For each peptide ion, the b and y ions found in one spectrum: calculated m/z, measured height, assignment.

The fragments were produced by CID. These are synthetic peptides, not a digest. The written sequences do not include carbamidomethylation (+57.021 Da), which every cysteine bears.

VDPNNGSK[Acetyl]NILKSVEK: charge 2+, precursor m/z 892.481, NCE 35
(1358.76 10) <y(12)>
(1244.72 20) <y(11)>
(1194.61 20) <b(11)>
(1187.70 10) <y(10)>
(1081.53 10) <b(10)>
(930.56 10) <y(8)>
(842.95 10) <y(15) 2+>
(819.43 20) <b(15) 2+>
(785.43 999) <y(14) 2+>
(736.91 10) <y(13) 2+>
(703.43 30) <y(6)>
(679.89 20) <y(12) 2+>
(590.35 20) <y(5)>
(462.26 30) <y(4)>
(375.22 10) <y(3)>

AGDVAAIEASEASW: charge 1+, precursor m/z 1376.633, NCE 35
(1305.60 20) <y(13)>
(1248.57 10) <y(12)>
(1172.54 999) <b(13)>
(1085.51 969) <b(12)>
(1034.48 20) <y(10)>
(1014.47 370) <b(11)>
(963.44 40) <y(9)>
(892.40 40) <y(8)>
(885.43 180) <b(10)>
(798.40 340) <b(9)>
(779.32 90) <y(7)>
(727.36 150) <b(8)>
(650.28 10) <y(6)>
(598.32 70) <b(7)>
(485.24 20) <b(6)>

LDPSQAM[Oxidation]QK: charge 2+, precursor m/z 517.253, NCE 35
(805.39 90) <y(7)>
(708.33 10) <y(6)>
(621.30 10) <y(5)>
(493.24 20) <y(4)>
(460.71 30) <y(8) 2+>
(422.21 10) <y(3)>
(403.20 999) <y(7) 2+>
(229.12 30) <b(2)>

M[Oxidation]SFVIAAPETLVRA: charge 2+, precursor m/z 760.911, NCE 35
(1286.75 30) <y(12)>
(1275.67 70) <b(12)>
(1176.60 20) <b(11)>
(1139.68 190) <y(11)>
(1063.51 20) <b(10)>
(1040.61 519) <y(10)>
(962.47 20) <b(9)>
(927.53 719) <y(9)>
(856.49 559) <y(8)>
(785.45 999) <y(7)>
(736.37 320) <b(7)>
(716.39 200) <b(13) 2+>
(688.40 40) <y(6)>
(687.39 20) <y(13) 2+>
(665.33 190) <b(6)>
(643.88 30) <y(12) 2+>
(594.30 200) <b(5)>
(559.36 50) <y(5)>
(481.21 180) <b(4)>
(458.31 30) <y(4)>
(382.14 150) <b(3)>
(345.22 20) <y(3)>
(246.16 30) <y(2)>
(235.07 40) <b(2)>

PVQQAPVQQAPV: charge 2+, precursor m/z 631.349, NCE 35
(1047.56 999) <b(10)>
(976.52 170) <b(9)>
(937.51 40) <y(9)>
(848.46 90) <b(8)>
(809.45 50) <y(8)>
(738.41 649) <y(7)>
(720.40 220) <b(7)>
(542.29 250) <y(5)>
(524.28 999) <b(5)>
(453.25 70) <b(4)>
(414.23 50) <y(4)>
(325.19 40) <b(3)>
(286.18 80) <y(3)>
(215.14 380) <y(2)>

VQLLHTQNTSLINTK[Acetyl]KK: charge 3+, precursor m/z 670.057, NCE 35
(1348.76 20) <b(12)>
(1235.67 30) <b(11)>
(1188.69 20) <y(10)>
(1122.59 30) <b(10)>
(1074.65 20) <y(9)>
(1035.56 10) <b(9)>
(973.60 70) <y(8)>
(955.05 100) <y(16) 2+>
(934.51 20) <b(8)>
(931.53 50) <b(16) 2+>
(891.02 999) <y(15) 2+>
(886.57 100) <y(7)>
(867.48 40) <b(15) 2+>
(834.48 430) <y(14) 2+>
(820.47 30) <b(7)>
(782.43 30) <b(14) 2+>
(777.93 769) <y(13) 2+>
(773.49 180) <y(6)>
(731.90 20) <b(13) 2+>
(709.40 260) <y(12) 2+>
(692.41 30) <b(6)>
(660.40 380) <y(5)>
(658.88 260) <y(11) 2+>
(618.34 30) <b(11) 2+>
(594.85 190) <y(10) 2+>
(591.36 60) <b(5)>
(561.80 60) <b(10) 2+>
(546.36 60) <y(4)>
(537.83 50) <y(9) 2+>
(518.28 40) <b(9) 2+>
(487.31 50) <y(8) 2+>
(454.30 50) <b(4)>
(445.31 30) <y(3)>
(443.79 50) <y(7) 2+>
(410.74 20) <b(7) 2+>
(387.25 30) <y(6) 2+>
(346.71 10) <b(6) 2+>
(341.22 160) <b(3)>
(330.71 30) <y(5) 2+>
(296.18 10) <b(5) 2+>
(228.13 130) <b(2)>
(223.16 10) <y(3) 2+>

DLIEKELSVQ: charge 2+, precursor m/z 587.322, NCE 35
(1027.57 959) <b(9)>
(945.53 310) <y(8)>
(928.50 260) <b(8)>
(841.47 999) <b(7)>
(832.44 769) <y(7)>
(728.38 80) <b(6)>
(703.40 270) <y(6)>
(599.34 20) <b(5)>
(575.30 70) <y(5)>
(529.81 10) <y(9) 2+>
(514.29 60) <b(9) 2+>
(473.27 539) <y(8) 2+>
(471.24 130) <b(4)>
(446.26 70) <y(4)>
(342.20 200) <b(3)>
(333.18 380) <y(3)>
(246.14 120) <y(2)>
(229.12 210) <b(2)>

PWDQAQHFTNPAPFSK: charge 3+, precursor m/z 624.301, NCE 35
(1393.63 10) <b(12)>
(1225.54 40) <b(10)>
(1145.57 30) <y(10)>
(1111.50 30) <b(9)>
(1010.45 30) <b(8)>
(1008.51 110) <y(9)>
(887.42 549) <y(15) 2+>
(863.38 170) <b(7)>
(861.45 350) <y(8)>
(819.38 50) <b(14) 2+>
(794.38 999) <y(14) 2+>
(760.40 190) <y(7)>
(745.84 10) <b(13) 2+>
(736.87 100) <y(13) 2+>
(726.32 70) <b(6)>
(697.32 130) <b(12) 2+>
(672.84 60) <y(12) 2+>
(661.80 60) <b(11) 2+>
(646.36 420) <y(6)>
(637.32 10) <y(11) 2+>
(613.27 360) <b(10) 2+>
(598.26 50) <b(5)>
(573.29 180) <y(10) 2+>
(556.25 120) <b(9) 2+>
(549.30 70) <y(5)>
(527.22 40) <b(4)>
(505.73 190) <b(8) 2+>
(504.76 40) <y(9) 2+>
(478.27 240) <y(4)>
(432.19 210) <b(7) 2+>
(431.23 10) <y(8) 2+>
(399.17 120) <b(3)>
(381.21 30) <y(3)>
(323.68 60) <y(6) 2+>
(284.14 150) <b(2)>
(234.14 20) <y(2)>

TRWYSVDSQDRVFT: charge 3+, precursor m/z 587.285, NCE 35
(967.45 10) <y(8)>
(908.43 50) <b(7)>
(852.42 10) <y(7)>
(820.89 999) <b(13) 2+>
(793.40 50) <b(6)>
(765.39 10) <y(6)>
(747.36 949) <b(12) 2+>
(697.83 40) <b(11) 2+>
(694.33 30) <b(5)>
(637.33 50) <y(5)>
(619.78 60) <b(10) 2+>
(607.30 20) <b(4)>
(562.26 70) <b(9) 2+>
(533.76 20) <y(9) 2+>
(522.30 30) <y(4)>
(498.23 120) <b(8) 2+>
(484.23 40) <y(8) 2+>
(454.72 40) <b(7) 2+>
(426.71 30) <y(7) 2+>
(397.20 20) <b(6) 2+>
(383.20 30) <y(6) 2+>
(366.20 10) <y(3)>
(347.67 20) <b(5) 2+>
(267.13 80) <y(2)>

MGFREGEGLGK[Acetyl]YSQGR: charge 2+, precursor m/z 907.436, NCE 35
(1639.75 120) <b(15)>
(1582.73 50) <b(14)>
(1454.67 60) <b(13)>
(1367.64 190) <b(12)>
(1322.63 310) <y(12)>
(1204.58 230) <b(11)>
(1193.59 519) <y(11)>
(1136.57 80) <y(10)>
(1034.47 80) <b(10)>
(1007.53 999) <y(9)>
(977.45 180) <b(9)>
(950.51 120) <y(8)>
(864.37 100) <b(8)>
(841.92 40) <y(15) 2+>
(837.42 300) <y(7)>
(820.38 80) <b(15) 2+>
(813.41 100) <y(14) 2+>
(807.35 699) <b(7)>
(791.87 30) <b(14) 2+>
(780.40 80) <y(6)>
(739.87 70) <y(13) 2+>
(684.32 20) <b(12) 2+>
(678.30 80) <b(6)>
(661.82 10) <y(12) 2+>
(621.28 150) <b(5)>
(610.29 170) <y(5)>
(602.79 20) <b(11) 2+>
(492.24 130) <b(4)>
(475.76 20) <y(8) 2+>
(447.23 110) <y(4)>
(360.20 30) <y(3)>
(336.14 30) <b(3)>

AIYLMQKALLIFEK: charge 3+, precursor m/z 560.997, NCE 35
(1032.59 50) <b(9)>
(919.51 100) <b(8)>
(848.47 20) <b(7)>
(833.51 20) <y(7)>
(767.94 20) <b(13) 2+>
(762.48 110) <y(6)>
(748.93 999) <y(12) 2+>
(720.37 20) <b(6)>
(703.42 20) <b(12) 2+>
(667.40 50) <y(11) 2+>
(649.39 230) <y(5)>
(629.88 40) <b(11) 2+>
(610.86 80) <y(10) 2+>
(573.34 70) <b(10) 2+>
(545.34 20) <y(9) 2+>
(536.31 210) <y(4)>
(516.80 110) <b(9) 2+>
(481.31 20) <y(8) 2+>
(461.28 70) <b(4)>
(460.26 130) <b(8) 2+>
(424.74 100) <b(7) 2+>
(423.22 90) <y(3)>
(381.74 20) <y(6) 2+>
(348.19 20) <b(3)>
(325.20 30) <y(5) 2+>
(185.13 30) <b(2)>